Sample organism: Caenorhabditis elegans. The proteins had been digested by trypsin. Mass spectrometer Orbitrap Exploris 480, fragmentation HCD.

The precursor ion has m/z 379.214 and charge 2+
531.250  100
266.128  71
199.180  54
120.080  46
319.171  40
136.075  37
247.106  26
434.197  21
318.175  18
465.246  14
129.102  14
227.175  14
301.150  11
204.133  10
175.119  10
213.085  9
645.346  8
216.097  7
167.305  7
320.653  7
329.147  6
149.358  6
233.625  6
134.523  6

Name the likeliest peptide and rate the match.
  ILPDGSR (probable, 95%)

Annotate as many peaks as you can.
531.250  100 [y5]
266.128  71 [y5++]
199.180  54 [a2]
120.080  46 [?]
319.171  40 [y3]
136.075  37 [?]
247.106  26 [?]
434.197  21 [y4]
318.175  18 [?]
465.246  14 [?]
129.102  14 [?]
227.175  14 [b2]
301.150  11 [?]
204.133  10 [?]
175.119  10 [y1]
213.085  9 [int(PD)]
645.346  8 [?]
216.097  7 [?]
167.305  7 [?]
320.653  7 [?]
329.147  6 [?]
149.358  6 [?]
233.625  6 [?]
134.523  6 [?]

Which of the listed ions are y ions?
y1, y3, y4 and y5.

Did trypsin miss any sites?
None.

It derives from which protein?
Long-chain-fatty-acid--CoA ligase (acs-13, V6CLI5), residues 91 to 97.